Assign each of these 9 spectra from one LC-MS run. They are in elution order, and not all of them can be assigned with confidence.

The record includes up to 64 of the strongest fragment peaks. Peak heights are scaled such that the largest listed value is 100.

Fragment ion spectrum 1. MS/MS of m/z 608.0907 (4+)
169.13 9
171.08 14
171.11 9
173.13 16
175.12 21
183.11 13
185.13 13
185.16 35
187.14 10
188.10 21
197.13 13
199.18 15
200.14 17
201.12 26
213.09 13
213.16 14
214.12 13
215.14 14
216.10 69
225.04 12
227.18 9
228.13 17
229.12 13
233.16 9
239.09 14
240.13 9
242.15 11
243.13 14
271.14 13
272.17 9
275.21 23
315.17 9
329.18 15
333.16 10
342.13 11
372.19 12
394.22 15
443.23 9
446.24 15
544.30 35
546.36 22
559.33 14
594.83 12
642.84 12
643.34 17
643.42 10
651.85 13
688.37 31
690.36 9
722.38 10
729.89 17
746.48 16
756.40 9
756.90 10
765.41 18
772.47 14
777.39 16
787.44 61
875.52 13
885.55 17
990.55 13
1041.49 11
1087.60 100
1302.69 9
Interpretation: (+57.02)-M(+15.99)KLIEVIAGVNTPDETVSAIKK
Confidence in the match: 0.55
Could also be: M(+15.99)K(+57.02)LIEVIAGVNTPDETVSAIKK (prob. 0.20)
The fragments leave the site open.
Fragment ions (first sequence): 173.13 int. TV-CO, 183.11 int. TV-H2O, 185.13 int. IA, 185.16 int. VI-CO, 188.10 int. NT-CO, 199.18 int. LI-CO, 201.12 int. TV, 213.09 int. PD, 213.16 int. VI, 214.12 int. VN, 215.14 int. IE-CO, 216.10 int. NT, 227.18 int. LI, 228.13 int. AGV, 229.12 int. EV, 242.15 int. IAG, 243.13 int. IE, 271.14 int. GVN, 275.21 y2, 315.17 int. VNT, 333.16 b2, 342.13 int. PDE, 372.19 int. GVNT, 394.22 b6++, 446.24 b3, 544.30 y10++, 546.36 y5, 559.33 b4, 594.83 y11++, 642.84 y12-H2O++, 643.34 y12-H2O++ isotope, 651.85 y12++, 688.37 b5, 729.89 y14++, 746.48 y7, 756.40 y15-H2O++, 756.90 y15-NH3++, 765.41 y15++, 787.44 b6, 875.52 y8, 990.55 y9, 1087.60 y10, 1302.69 y12

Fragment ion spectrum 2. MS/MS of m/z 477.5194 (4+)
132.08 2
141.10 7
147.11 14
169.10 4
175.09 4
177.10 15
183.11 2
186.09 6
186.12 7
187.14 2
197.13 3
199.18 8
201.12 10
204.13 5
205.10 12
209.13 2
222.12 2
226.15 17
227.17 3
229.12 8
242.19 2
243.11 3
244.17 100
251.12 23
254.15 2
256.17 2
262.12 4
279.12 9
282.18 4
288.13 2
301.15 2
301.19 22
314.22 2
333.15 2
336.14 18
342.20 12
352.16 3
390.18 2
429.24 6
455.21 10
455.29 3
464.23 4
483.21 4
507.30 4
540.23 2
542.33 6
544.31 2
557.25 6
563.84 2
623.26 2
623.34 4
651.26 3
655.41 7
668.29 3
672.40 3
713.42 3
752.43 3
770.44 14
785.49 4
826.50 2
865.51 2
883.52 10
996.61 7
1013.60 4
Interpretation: MFGFGQLIDILKK(+57.02)DPK
Confidence in the match: 0.60
Could also be: MFGFGQLIDILKKD(+57.02)PK (prob. 0.05)
The fragments leave the site open.
Fragment ions (first sequence): 147.11 y1, 177.10 int. FG-CO, 186.09 int. GQ, 199.18 int. LI-CO, 201.12 int. ID-CO, 205.10 int. FG, 226.15 y2-H2O, 227.17 int. LI, 229.12 int. ID, 242.19 int. LK, 244.17 y2, 251.12 a2, 262.12 int. GFG, 279.12 b2, 301.15 int. K(+57.02)D, 314.22 int. KK(+57.02), 333.15 int. FGQ, 336.14 b3, 342.20 int. LID, 352.16 int. FGF, 390.18 int. GFGQ, 429.24 int. KK(+57.02)D, 455.21 a4, 455.29 int. LIDI, 483.21 b4, 507.30 y8++, 540.23 b5, 542.33 int. LKK(+57.02)D, 544.31 y4, 563.84 y9++, 651.26 b6-NH3, 668.29 b6, 672.40 y5, 785.49 y6, 1013.60 y8

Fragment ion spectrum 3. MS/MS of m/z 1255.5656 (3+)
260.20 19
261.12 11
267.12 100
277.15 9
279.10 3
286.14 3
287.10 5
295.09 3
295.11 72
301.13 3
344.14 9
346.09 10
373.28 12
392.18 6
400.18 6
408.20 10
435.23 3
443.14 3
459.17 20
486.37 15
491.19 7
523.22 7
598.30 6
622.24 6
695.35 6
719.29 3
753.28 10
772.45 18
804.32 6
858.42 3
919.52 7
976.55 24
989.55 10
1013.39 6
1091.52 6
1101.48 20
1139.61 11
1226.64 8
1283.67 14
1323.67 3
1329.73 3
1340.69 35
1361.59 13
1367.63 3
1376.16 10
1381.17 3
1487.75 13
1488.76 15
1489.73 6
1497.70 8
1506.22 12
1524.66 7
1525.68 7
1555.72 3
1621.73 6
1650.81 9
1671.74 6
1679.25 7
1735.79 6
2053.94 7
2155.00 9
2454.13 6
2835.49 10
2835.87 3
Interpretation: MYLDDDPYPSIHYTGTEDYFGGSYGFGNDIIIK selected as M+1
Confidence in the match: 0.99
Could also be: n/a
Calculated monoisotopic mass: 3762.6712 Da
Share of listed intensity explained: 77%
Bonds covered: 18 of 32
Fragment ions: 260.20 y2, 261.12 int. PY, 267.12 a2, 277.15 int. YL, 279.10 int. DY, 287.10 int. GND, 295.11 b2, 301.13 int. HY, 344.14 int. LDD, 346.09 int. DDD, 373.28 y3, 392.18 int. YLD, 400.18 int. GNDI, 408.20 b3, 435.23 int. PSIH, 443.14 int. DDDP, 459.17 int. LDDD, 486.37 y4, 523.22 b4, 598.30 int. PSIHY, 695.35 int. PYPSIH, 753.28 b6, 772.45 y7, 919.52 y8, 976.55 y9, 1013.39 b8, 1139.61 y10, 1226.64 y11, 1283.67 y12, 1323.67 y13-NH3, 1340.69 y13, 1367.63 y25-NH3++, 1376.16 y25++, 1487.75 y14, 1488.76 y14 isotope, 1497.70 y27-NH3++, 1506.22 y27++, 1650.81 y15, 2454.13 y22

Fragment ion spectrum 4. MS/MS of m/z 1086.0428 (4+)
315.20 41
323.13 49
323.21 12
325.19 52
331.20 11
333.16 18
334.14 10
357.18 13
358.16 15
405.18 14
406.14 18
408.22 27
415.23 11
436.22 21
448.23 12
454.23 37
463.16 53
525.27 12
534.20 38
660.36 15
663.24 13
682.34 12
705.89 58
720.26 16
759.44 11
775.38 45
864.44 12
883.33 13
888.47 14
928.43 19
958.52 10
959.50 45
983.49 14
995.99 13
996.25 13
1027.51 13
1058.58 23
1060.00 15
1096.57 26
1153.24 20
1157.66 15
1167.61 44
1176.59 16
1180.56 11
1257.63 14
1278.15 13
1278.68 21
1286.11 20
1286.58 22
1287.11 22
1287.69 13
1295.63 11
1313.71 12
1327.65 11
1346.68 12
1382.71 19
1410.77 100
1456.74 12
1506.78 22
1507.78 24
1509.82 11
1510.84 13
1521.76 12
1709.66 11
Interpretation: DIEPNLEAGNMLMFAHGFNIHFGC(+57.02)IVPPKDVDVTMIAPK selected as M+3
Confidence in the match: 0.80
Could also be: DIEPNLEAGN(+0.98)MLMFAHGFNIHFGC(+57.02)IVPPKDVDVTMIAPK selected as M+2 (prob. 0.05)
A deamidated peptide is hard to tell from a heavier isotope of the unmodified one.
Fragment ions (first sequence): 315.20 y3, 323.21 int. PPK, 325.19 int. PNL, 357.18 int. NLE, 358.16 b3, 454.23 int. IEPN, 525.27 int. PNLEA, 682.34 b6, 705.89 y13++, 759.44 y7, 1167.61 y21-NH3++, 1176.59 y32+++, 1278.15 y23++, 1313.71 y12, 1327.65 y36+++, 1346.68 y24++, 1410.77 y13, 1509.82 y14, 1510.84 y14 isotope

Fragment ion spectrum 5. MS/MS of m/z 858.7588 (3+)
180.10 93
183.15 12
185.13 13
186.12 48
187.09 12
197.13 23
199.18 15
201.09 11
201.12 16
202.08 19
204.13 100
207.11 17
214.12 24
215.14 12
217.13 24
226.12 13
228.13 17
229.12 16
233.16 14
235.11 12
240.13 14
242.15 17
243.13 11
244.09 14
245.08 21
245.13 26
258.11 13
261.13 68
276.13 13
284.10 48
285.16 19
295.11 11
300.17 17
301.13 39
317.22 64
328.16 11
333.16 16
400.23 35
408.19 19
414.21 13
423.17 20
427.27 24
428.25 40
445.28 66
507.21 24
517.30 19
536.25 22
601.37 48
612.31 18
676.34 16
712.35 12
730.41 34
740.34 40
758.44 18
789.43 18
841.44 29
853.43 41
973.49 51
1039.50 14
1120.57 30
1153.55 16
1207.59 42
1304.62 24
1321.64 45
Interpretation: IM(+15.99)FQGFLWNVNSFDQEGVQLGK selected as M+1
Confidence in the match: 0.99
Could also be: n/a
Calculated monoisotopic mass: 2572.2420 Da
Share of listed intensity explained: 72%
Bonds covered: 16 of 21
Fragment ions: 186.12 y2-H2O, 197.13 b2-CH4SO, 202.08 int. NS, 204.13 y2, 207.11 int. SF-CO, 214.12 int. NV, 228.13 int. VQ, 235.11 int. SF, 242.15 int. QL, 244.09 int. DQ, 258.11 int. QE, 261.13 b2, 276.13 int. FQ, 285.16 int. GVQ, 295.11 int. M(+15.99)F, 300.17 int. LW, 301.13 int. WN, 317.22 y3, 328.16 int. NVN, 333.16 int. FQG, 408.19 b3, 414.21 int. LWN, 423.17 int. M(+15.99)FQ, 427.27 y4-H2O, 428.25 y4-NH3, 445.28 y4, 536.25 b4, 601.37 y6, 676.34 b6-CH4SO, 712.35 a6, 730.41 y7, 740.34 b6, 789.43 b7-CH4SO, 841.44 y8-NH3, 853.43 b7, 973.49 y9, 1039.50 b8, 1120.57 y10, 1153.55 b9, 1207.59 y11, 1304.62 y12-NH3, 1321.64 y12

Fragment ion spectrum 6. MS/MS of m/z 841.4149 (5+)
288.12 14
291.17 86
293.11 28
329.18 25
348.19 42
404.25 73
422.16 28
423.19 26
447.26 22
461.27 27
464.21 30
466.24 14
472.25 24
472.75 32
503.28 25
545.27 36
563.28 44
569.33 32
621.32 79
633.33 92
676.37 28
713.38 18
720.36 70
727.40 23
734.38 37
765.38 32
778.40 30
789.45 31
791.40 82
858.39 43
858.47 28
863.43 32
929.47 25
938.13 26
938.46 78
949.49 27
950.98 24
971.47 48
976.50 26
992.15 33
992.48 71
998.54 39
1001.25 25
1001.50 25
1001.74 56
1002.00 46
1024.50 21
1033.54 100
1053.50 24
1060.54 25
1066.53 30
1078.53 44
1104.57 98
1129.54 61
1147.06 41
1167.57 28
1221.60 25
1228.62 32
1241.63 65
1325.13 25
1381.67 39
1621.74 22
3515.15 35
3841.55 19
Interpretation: AESDIREGISAVYEELFHEEPVFEAIHAGLEC(+57.02)GILSGK selected as M+1
Confidence in the match: 0.90
Could also be: n/a
Calculated monoisotopic mass: 4201.0314 Da
Share of listed intensity explained: 49%
Bonds covered: 17 of 37
Fragment ions: 288.12 b3, 291.17 y3, 293.11 int. YE, 329.18 int. GISA, 404.25 y4, 422.16 int. YEE, 472.25 int. SDIR, 621.32 y12++, 633.33 y18+++, 713.38 y14++, 734.38 y7, 858.39 b8, 863.43 y8, 949.49 y18++, 971.47 b9, 976.50 y9, 992.15 y26+++, 992.48 y26+++ isotope, 1033.54 y10, 1078.53 y20++, 1104.57 y11, 1129.54 b11, 1147.06 y21++, 1228.62 b12, 1241.63 y12

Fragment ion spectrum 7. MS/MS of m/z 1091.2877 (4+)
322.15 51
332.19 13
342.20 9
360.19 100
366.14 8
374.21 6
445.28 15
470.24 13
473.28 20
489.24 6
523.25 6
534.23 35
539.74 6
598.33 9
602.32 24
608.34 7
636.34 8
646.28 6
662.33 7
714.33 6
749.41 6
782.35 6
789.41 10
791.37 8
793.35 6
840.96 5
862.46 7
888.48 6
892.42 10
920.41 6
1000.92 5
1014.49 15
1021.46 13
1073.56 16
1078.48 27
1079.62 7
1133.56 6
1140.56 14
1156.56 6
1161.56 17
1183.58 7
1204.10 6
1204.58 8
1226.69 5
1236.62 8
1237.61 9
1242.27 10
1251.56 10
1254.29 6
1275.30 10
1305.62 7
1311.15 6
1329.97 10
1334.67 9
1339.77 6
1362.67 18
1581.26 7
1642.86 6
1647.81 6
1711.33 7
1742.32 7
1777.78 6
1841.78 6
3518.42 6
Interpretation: YLPYVIEPSLGADRVVLAFLC(+57.02)AAYDEENIGTEEKPDM(+15.99)R selected as M+2
Confidence in the match: 0.90
Could also be: n/a
Calculated monoisotopic mass: 4359.1079 Da
Share of listed intensity explained: 63%
Bonds covered: 15 of 37
Fragment ions: 322.15 y2, 332.19 int. LAF, 342.20 int. VIE, 360.19 int. PYV, 374.21 b3, 445.28 int. LAFL, 470.24 y4-CH4SO, 473.28 int. LPYV, 534.23 y4, 539.74 y9++, 598.33 y5-CH4SO, 602.32 int. PYVIE, 608.34 a5, 636.34 b5, 662.33 y5, 782.35 y13++, 791.37 y6, 920.41 y7, 1014.49 y9-CH4SO, 1021.46 y8, 1078.48 y9, 1161.56 y31+++, 1204.58 y32+++, 1242.27 y33+++, 1275.30 y34+++, 1305.62 y11, 1777.78 y15-CH4SO, 1841.78 y15

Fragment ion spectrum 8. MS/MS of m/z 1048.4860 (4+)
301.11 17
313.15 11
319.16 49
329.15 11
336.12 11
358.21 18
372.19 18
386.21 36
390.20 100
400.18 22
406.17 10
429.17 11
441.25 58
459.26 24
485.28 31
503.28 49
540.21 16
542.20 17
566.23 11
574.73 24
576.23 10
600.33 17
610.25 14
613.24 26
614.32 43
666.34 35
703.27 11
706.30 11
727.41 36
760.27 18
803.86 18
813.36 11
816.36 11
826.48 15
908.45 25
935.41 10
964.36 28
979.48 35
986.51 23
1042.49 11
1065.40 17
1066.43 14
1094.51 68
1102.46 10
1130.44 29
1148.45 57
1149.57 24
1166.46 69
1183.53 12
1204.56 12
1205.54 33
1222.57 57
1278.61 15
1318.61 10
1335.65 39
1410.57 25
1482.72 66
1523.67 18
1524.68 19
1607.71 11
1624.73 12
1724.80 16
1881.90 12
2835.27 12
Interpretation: DSMAHAM(+15.99)GFTTPFLTFTGDYVADNVFIQDANQYIADGK selected as M+3
Confidence in the match: 0.98
Could also be: n/a
Calculated monoisotopic mass: 4186.8928 Da
Share of listed intensity explained: 65%
Bonds covered: 18 of 37
Fragment ions: 301.11 int. ADN, 319.16 y3, 329.15 int. DNV, 336.12 int. GDY, 358.21 int. PFL, 372.19 y4-H2O, 390.20 y4, 400.18 int. VADN, 406.17 int. NQY, 429.17 int. QDAN, 459.26 int. TPFL, 503.28 y5, 542.20 b5, 574.73 b11-H2O++, 613.24 b6, 666.34 y6, 760.27 b7, 803.86 b15-H2O++, 908.45 y8, 964.36 b9, 979.48 y9, 1094.51 y10, 1102.46 b11-CH4SO, 1148.45 b11-H2O, 1166.46 b11, 1204.56 y11-H2O, 1205.54 y11-NH3, 1222.57 y11, 1335.65 y12, 1410.57 b13, 1482.72 y13, 1523.67 b14, 1524.68 b14 isotope, 1881.90 y17

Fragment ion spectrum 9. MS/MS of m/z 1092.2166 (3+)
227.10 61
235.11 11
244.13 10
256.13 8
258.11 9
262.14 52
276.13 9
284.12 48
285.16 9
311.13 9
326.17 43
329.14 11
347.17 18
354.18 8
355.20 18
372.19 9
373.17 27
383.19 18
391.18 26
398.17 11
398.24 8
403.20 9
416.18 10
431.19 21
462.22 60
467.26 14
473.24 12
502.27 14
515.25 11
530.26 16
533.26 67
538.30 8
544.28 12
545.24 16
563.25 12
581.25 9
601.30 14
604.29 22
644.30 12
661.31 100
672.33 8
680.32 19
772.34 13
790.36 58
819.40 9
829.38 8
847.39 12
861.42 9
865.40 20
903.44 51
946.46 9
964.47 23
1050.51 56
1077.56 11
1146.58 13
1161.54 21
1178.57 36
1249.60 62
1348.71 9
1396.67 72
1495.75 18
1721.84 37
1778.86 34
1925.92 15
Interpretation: FSSTSAVGGAVLSLAFGPEVFAQFLEGAAAEDK selected as M+1
Confidence in the match: 0.99
Could also be: n/a
Calculated monoisotopic mass: 3272.6241 Da
Share of listed intensity explained: 87%
Bonds covered: 22 of 32
Fragment ions: 227.10 int. PE, 235.11 b2, 244.13 y2-H2O, 258.11 int. EGA, 262.14 y2, 276.13 int. QF, 284.12 int. GPE, 285.16 int. AVGG, 326.17 int. PEV, 329.14 int. EGAA, 347.17 int. FAQ, 373.17 y3-H2O, 383.19 int. GPEV, 391.18 y3, 431.19 int. FGPE, 462.22 y4, 473.24 int. PEVF, 515.25 y5-H2O, 533.26 y5, 544.28 int. PEVFA, 563.25 b6-H2O, 581.25 b6, 604.29 y6, 661.31 y7, 672.33 int. PEVFAQ, 680.32 b7, 772.34 y8-H2O, 790.36 y8, 847.39 b10-H2O, 861.42 y16++, 865.40 b10, 903.44 y9, 946.46 b11-H2O, 964.47 b11, 1050.51 y10, 1077.56 b12, 1146.58 b13-H2O, 1161.54 y11-NH3, 1178.57 y11, 1249.60 y12, 1348.71 b15, 1396.67 y13, 1495.75 y14, 1721.84 y16, 1778.86 y17, 1925.92 y18

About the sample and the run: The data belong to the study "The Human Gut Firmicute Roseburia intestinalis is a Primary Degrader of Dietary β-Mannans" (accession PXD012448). Sampled organism(s): Roseburia intestinalis L1-82. Mid-exponential cultures; bead-beating lysis, TCA precipitation, SDS-PAGE cut into five slices, in-gel tryptic digestion, C18 ZipTip desalting; nanoLC-MS/MS on Q Exactive; MaxQuant label-free quantification. Sample conditions: strain: L1-82; genome: PRJNA30005; medium: YCFA with 0.5% glucose; time: mid-exponential phase. The protein sample was treated with trypsin for digestion. Instrument and fragmentation method: Q Exactive, HCD.